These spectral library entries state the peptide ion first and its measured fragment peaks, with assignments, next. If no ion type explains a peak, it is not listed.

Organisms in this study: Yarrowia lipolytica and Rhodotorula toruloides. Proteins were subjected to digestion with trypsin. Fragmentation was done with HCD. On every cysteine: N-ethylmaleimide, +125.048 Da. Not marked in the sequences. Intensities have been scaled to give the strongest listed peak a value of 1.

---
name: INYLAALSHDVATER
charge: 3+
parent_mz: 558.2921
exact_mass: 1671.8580
ms2:
  110.071: 0.148  # Imm-H
  136.076: 1.000  # Imm-Y
  175.119: 0.144  # y1
  185.128: 0.065  # int(LA)
  211.107: 0.085  # b2-NH3
  228.135: 0.291  # b2
  391.200: 0.107  # b3
  457.718: 0.109  # y8^2+
  514.263: 0.144  # y9^2+
  549.785: 0.227  # b10^2+
  585.301: 0.486  # y11^2+
  641.846: 0.322  # y12^2+
  723.377: 0.608  # y13^2+
  780.399: 0.324  # y14^2+
  827.401: 0.107  # y7
  914.446: 0.352  # y8
  1169.595: 0.132  # y11
ID confidence: 99%

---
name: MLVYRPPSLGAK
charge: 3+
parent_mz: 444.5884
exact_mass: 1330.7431
ms2:
  129.102: 0.138  # y1-H2O
  130.086: 0.085  # y1-NH3
  136.076: 0.036  # Imm-Y
  147.113: 0.146  # y1
  201.124: 0.015  # y2-NH3
  217.137: 0.513  # a2
  218.151: 0.028  # y2
  245.131: 0.128  # b2
  275.171: 0.054  # y3
  298.175: 0.059  # int(PSL)
  344.201: 0.015  # b3
  388.253: 0.022  # y4
  413.249: 0.038  # y8^2+
  419.239: 0.035  # int(VYR)
  494.781: 0.312  # y9^2+
  532.326: 0.015  # int(LVYR)
  544.315: 1.000  # y10^2+
  572.337: 0.027  # y6
  600.856: 0.518  # y11^2+
  645.354: 0.036  # b5-H2O
  646.344: 0.028  # b5-NH3
  669.390: 0.091  # y7
  825.496: 0.018  # y8
  988.550: 0.071  # y9
ID confidence: 99%